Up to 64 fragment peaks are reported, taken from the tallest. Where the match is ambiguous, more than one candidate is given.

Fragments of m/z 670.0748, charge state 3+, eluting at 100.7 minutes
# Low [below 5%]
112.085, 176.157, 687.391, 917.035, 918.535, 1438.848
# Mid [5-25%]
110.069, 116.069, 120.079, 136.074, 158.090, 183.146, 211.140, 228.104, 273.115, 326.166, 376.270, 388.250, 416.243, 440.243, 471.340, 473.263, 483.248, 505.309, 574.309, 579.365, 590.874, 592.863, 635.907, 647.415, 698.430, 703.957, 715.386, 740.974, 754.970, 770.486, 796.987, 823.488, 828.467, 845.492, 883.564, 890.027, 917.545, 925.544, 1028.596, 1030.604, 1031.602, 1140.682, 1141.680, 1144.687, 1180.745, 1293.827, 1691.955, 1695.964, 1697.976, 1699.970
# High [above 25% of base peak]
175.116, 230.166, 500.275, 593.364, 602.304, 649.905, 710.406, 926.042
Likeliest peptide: [+229.1629]-WGEIIK[+229.1629]LPIPIDR 99%
Molecular formula: C90[13C]8H160N20[15N]2O22; Matched intensity: 69%; Backbone bonds with an ion: 10 of 12; Protein match: Dedicator of cytokinesis protein 3 (Dock3, Q8CIQ7); Organism: Mus musculus; Residues whose order the peaks leave open: P10-D12
Assignments:
* 112.09 = imm(R-NH3)
* 158.09 = y1-NH3
* 175.12 = y1
* 183.15 = internal-LP-CO
* 211.14 = internal-LP
* 230.17 = tag ion
* 273.12 = y2-NH3
* 326.17 = internal-PID
* 388.25 = a1
* 416.24 = b1
* 471.34 = internal-IK[+229.1629]
* 473.26 = b2
* 483.25 = y4-NH3
* 500.28 = y4
* 574.31 = a3
* 590.87 = y8 2+
* 593.36 = b6 2+
* 602.30 = b3
* 647.42 = y9 2+
* 649.91 = b7 2+
* 687.39 = a4
* 698.43 = b8 2+
* 703.96 = y10 2+
* 710.41 = y6
* 715.39 = b4
* 754.97 = b9 2+
* 796.99 = y12 2+
* 823.49 = y7
* 828.47 = b5
* 917.55 = b12 2+
* 1180.75 = y8
* 1293.83 = y9

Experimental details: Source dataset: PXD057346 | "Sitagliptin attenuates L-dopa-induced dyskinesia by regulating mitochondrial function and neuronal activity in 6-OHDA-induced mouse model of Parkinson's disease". This sample is of Mus musculus origin. Experimental condition: run type: fraction series; material: striatum; mixed conditions: vehicle + L-dopa and sitagliptin + L-dopa; fraction: fraction 03. Enzyme: trypsin. The instrument was Orbitrap Exploris 240, and the fragmentation method was HCD.